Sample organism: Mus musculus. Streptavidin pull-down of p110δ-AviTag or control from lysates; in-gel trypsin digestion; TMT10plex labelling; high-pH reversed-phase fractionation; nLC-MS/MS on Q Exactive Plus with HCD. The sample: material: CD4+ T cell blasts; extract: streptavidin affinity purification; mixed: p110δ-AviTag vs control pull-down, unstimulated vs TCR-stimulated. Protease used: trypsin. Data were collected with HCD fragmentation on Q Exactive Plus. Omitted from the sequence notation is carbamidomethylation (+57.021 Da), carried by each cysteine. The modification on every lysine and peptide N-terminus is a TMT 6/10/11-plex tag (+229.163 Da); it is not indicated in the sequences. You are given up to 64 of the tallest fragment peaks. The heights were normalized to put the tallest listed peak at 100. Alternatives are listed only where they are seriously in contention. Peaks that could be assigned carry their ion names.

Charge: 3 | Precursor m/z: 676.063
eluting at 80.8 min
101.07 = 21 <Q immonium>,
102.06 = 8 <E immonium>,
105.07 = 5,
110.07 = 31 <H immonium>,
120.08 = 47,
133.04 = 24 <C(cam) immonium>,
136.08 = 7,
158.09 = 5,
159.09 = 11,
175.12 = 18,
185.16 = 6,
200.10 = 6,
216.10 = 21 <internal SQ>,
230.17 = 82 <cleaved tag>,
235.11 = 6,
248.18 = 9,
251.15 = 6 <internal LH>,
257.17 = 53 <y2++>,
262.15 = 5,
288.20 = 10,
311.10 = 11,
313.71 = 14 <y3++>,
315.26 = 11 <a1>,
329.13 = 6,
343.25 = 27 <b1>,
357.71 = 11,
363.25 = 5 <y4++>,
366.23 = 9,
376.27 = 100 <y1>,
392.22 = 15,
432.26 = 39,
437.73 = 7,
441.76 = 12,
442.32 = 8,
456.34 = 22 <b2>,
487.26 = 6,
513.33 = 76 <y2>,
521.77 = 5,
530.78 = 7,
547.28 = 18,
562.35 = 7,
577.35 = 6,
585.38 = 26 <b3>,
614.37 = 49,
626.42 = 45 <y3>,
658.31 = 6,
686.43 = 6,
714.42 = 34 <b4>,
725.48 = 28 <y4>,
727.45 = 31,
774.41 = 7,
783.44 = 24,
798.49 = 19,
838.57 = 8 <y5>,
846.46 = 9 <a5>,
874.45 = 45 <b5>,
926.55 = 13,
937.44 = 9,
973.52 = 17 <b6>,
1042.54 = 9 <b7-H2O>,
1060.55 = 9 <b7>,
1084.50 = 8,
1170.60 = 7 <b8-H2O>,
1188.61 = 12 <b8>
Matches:
1. LIEECVSQIVLHK (confidence 0.99)
Mods: only the fixed ones; Monoisotopic mass: 2025.1698 Da; Intensity explained: 61%; Cleavages seen: 12 of 12; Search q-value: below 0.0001; Protein match: Protein diaphanous homolog 1 (Diaph1, O08808); Location: 424-436; Protein's organism: Mus musculus; Precursor neutral mass: 2025.167 Da; Order not fixed by the main ion series: none